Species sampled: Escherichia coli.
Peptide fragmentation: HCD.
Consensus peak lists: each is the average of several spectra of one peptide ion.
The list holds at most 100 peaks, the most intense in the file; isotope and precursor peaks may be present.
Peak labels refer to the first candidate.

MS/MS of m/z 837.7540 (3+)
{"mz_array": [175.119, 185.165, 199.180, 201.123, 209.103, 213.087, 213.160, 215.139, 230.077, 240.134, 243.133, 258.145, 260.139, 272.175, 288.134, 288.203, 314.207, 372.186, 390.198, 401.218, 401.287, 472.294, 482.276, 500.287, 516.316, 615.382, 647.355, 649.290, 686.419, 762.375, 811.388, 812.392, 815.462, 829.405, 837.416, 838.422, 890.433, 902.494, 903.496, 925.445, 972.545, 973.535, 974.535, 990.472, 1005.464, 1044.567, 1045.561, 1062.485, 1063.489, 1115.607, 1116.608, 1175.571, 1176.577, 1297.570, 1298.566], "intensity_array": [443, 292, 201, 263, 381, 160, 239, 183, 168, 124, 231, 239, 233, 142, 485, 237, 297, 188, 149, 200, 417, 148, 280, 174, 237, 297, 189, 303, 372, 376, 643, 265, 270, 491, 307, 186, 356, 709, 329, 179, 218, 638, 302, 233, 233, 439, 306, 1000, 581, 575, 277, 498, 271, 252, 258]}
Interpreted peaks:
m/z 175.119: y1+
m/z 240.134: b3-H2O+
m/z 258.145: b3+
m/z 288.203: y2+
m/z 401.287: y3+
m/z 516.316: y4+
m/z 615.382: y5+
m/z 649.290: b13++
m/z 686.419: y6+
m/z 815.462: y7+
m/z 902.494: y8+
m/z 903.496: y8+ isotope
m/z 973.535: y9+
m/z 974.535: y9+ isotope
m/z 1044.567: y10+
m/z 1045.561: y10+ isotope
m/z 1115.607: y11+
m/z 1116.608: y11+ isotope
m/z 1297.570: b13+
m/z 1298.566: b13+ isotope
Top hit: GVTPVHFDSANDGVAAASEAVN[Deamidated]LLR
ID confidence: 99%
Modifications: deamidation on N22 | Bonds covered: 13 of 24 | Protein's organism: Escherichia coli | Stretches of unproven order: G1-T3, P4-G13